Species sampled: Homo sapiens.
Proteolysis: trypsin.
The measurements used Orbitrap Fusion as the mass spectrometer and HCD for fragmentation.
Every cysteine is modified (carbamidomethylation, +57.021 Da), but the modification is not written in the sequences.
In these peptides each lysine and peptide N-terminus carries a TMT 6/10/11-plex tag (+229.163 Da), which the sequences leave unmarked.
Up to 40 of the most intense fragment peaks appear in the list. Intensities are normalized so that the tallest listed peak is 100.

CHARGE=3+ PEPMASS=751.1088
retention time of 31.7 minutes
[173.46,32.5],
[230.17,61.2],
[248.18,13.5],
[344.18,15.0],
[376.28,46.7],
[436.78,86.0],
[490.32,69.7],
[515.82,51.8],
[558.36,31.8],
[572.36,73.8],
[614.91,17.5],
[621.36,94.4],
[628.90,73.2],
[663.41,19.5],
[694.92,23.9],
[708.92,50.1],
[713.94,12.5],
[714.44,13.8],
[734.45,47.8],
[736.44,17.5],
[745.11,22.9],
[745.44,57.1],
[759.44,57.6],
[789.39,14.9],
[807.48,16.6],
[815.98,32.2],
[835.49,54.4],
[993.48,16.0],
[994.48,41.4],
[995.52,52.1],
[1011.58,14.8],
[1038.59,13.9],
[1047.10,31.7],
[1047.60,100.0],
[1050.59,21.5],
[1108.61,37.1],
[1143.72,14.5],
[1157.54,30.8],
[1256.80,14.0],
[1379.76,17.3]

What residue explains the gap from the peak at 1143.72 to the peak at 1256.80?
The spacing of 113.08 matches leucine or isoleucine (L/I), whose residue mass is 113.08.

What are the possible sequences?
* GLKDGTILCTLMNK	confident, 99%

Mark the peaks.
{"230.17": "whole tag", "376.28": "y1", "436.78": "b4 2+", "490.32": "y2", "515.82": "b6 2+", "572.36": "b7 2+", "621.36": "y3", "628.90": "b8 2+", "708.92": "b9 2+", "734.45": "y4", "745.11": "precursor-H2O 3+", "745.44": "precursor-NH3 3+", "759.44": "b10 2+", "815.98": "b11 2+", "835.49": "y5", "995.52": "y6", "1108.61": "y7", "1143.72": "b7", "1256.80": "b8", "1379.76": "y10"}

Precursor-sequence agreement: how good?
m/z (calc) = 751.1089; error = -0.1 ppm.

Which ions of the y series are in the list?
y1, y2, y3, y4, y5, y6, y7 and y10.

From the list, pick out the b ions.
b4, b6, b7, b8, b9, b10 and b11.